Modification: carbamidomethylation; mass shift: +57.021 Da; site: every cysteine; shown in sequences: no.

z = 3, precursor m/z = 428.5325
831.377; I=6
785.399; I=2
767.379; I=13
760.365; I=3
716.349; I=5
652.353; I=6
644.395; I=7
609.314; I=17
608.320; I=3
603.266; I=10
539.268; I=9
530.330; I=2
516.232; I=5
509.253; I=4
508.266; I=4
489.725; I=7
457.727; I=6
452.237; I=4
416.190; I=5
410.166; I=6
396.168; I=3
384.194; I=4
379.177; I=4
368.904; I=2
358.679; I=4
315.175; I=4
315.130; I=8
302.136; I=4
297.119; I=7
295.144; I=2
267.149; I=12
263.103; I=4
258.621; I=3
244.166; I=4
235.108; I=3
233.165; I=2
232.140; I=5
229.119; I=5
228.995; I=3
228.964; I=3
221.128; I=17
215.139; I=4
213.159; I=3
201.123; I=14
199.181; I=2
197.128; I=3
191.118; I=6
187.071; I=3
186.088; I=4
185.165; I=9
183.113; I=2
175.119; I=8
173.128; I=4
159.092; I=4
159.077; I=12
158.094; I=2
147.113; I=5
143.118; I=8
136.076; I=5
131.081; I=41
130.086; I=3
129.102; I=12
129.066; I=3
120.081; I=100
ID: SAFFDLSHM[Oxidation]GR
Confidence: 0.99
Elemental formula: C56H82N16O17S; Theoretical neutral mass: 1282.5765 Da; Share of listed intensity explained: 65%; Bonds covered: 9 of 10; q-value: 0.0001
Marked peaks: imm. F 120.081, a2 131.081, y1-NH3 158.094, b2 159.077, internal LS-CO 173.128, y1 175.119, internal LS-H2O 183.113, internal LS 201.123, internal DL 229.119, y2 232.140, internal FD-CO 235.108, y4 2+ 258.621, internal FD 263.103, internal FF-CO 267.149, internal FF 295.144, y5 2+ 302.136, y3-CH4SO 315.175, y6 2+ 358.679, y3 379.177, y7-CH4SO 2+ 384.194, y7 2+ 416.190, y4-CH4SO 452.237, y8-CH4SO 2+ 457.727, y8 2+ 489.725, y4 516.232, y5-CH4SO 539.268, y5 603.266, y6-CH4SO 652.353, y6 716.349, y7-CH4SO 767.379, y7 831.377

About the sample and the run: Conditions of this sample: organism: Metallosphaera javensis; material: whole cells; treatment: none (host monoculture). Enzyme: trypsin. Instrument used: Orbitrap Exploris 480. Fragmentation used: HCD.